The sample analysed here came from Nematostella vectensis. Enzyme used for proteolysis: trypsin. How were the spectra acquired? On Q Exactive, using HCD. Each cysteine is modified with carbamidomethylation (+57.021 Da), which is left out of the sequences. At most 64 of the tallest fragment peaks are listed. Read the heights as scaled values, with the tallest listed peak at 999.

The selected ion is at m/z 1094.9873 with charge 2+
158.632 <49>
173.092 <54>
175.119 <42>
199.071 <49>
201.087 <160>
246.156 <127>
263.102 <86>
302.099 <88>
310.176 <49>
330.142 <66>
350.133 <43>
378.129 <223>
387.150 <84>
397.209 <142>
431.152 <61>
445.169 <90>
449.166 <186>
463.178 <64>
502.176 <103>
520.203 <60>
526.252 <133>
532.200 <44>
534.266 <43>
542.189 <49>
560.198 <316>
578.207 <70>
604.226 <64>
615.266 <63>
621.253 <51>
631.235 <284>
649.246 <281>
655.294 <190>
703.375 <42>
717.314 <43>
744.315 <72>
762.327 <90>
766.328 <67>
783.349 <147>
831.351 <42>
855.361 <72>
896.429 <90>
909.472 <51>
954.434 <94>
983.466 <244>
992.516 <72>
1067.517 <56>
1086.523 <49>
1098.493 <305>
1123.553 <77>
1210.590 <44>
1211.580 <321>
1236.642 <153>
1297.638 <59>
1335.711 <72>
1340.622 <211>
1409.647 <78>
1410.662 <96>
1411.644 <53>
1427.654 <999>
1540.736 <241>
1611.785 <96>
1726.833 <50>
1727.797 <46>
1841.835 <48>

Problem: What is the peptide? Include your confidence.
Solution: EAFDDAISELDSLQEESYK (confidence 0.99)

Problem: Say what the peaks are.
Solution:
a2: 173.09
b2: 201.09
int. FD: 263.10
int. DDA: 302.10
y2: 310.18
b3-H2O: 330.14
int. FDD: 378.13
int. QEE: 387.15
y3: 397.21
b4-H2O: 445.17
int. AFDD: 449.17
b4: 463.18
y4: 526.25
b5-H2O: 560.20
b5: 578.21
a6: 621.25
b6-H2O: 631.24
b6: 649.25
y5: 655.29
b7-H2O: 744.32
b7: 762.33
y6-NH3: 766.33
y6: 783.35
b8-H2O: 831.35
y7: 896.43
y8: 983.47
y9: 1098.49
y10: 1211.58
y11: 1340.62
y12-H2O: 1409.65
y12-H2O isotope: 1410.66
y12: 1427.65
y13: 1540.74
y14: 1611.79
y16: 1841.84

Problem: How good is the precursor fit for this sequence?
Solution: Since the calculated m/z is 1094.9921, the error works out to -4.3 ppm.